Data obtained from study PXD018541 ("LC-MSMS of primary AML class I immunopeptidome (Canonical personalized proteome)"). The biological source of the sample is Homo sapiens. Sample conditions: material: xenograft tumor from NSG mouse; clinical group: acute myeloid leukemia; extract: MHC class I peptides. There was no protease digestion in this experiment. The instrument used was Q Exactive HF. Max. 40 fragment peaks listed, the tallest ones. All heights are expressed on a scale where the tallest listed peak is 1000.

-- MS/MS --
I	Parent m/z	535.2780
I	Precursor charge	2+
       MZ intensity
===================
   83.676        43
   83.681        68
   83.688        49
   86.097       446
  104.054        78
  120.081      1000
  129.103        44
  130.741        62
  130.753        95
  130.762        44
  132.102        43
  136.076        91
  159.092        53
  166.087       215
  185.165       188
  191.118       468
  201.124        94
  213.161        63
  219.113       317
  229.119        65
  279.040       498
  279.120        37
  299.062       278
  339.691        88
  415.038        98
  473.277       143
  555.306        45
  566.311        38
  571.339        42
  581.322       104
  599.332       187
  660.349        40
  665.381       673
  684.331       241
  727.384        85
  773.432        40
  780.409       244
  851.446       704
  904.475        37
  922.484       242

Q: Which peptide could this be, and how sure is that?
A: FAADVRLMF, 99%

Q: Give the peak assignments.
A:
120.081	Imm-F
851.446	y7
665.381	y5
191.118	a2
86.097	Imm-L/I
219.113	b2
780.409	y6
922.484	y8
166.087	y1
104.054	Imm-M
660.349	b6
773.432	b7
566.311	y4
904.475	b8